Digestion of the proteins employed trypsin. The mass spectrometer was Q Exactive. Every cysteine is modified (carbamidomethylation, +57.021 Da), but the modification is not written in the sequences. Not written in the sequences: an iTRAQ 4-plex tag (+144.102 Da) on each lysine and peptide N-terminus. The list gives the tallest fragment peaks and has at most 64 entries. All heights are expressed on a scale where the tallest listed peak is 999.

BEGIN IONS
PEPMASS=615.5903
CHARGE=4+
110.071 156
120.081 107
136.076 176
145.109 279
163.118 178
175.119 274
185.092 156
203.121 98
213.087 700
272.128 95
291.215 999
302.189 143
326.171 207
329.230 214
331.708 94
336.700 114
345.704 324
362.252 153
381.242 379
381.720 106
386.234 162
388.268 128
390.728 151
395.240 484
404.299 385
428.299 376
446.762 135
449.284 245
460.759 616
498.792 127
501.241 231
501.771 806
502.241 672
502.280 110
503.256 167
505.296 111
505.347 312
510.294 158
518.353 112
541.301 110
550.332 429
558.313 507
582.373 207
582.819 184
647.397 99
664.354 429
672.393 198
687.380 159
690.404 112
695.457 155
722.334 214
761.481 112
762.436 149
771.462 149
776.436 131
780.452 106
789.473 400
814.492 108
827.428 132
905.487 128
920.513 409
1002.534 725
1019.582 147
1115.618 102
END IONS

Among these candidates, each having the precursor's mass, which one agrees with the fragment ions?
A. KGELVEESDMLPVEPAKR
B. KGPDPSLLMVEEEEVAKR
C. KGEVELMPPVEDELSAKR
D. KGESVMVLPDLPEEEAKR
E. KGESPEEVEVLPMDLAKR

Option D.

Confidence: very high
Identified fragments: 175.119 (y1); 518.353 (y3); 647.397 (y4); 776.436 (y5); 905.487 (y6); 1002.534 (y7); 501.771 (y7^2); 1115.618 (y8); 558.313 (y8^2); 664.354 (y10^2); 302.189 (b3^2); 690.404 (b4); 345.704 (b4^2); 789.473 (b5); 395.240 (b5^2); 920.513 (b6); 460.759 (b6^2); 1019.582 (b7); 510.294 (b7^2); 672.393 (b4-H2O); 336.700 (b4-H2O^2); 771.462 (b5-H2O); 386.234 (b5-H2O^2); 761.481 (a5); 185.092 (int(PD-CO)); 213.087 (int(PD)); 326.171 (int(LPD)); 145.109 (cleaved tag)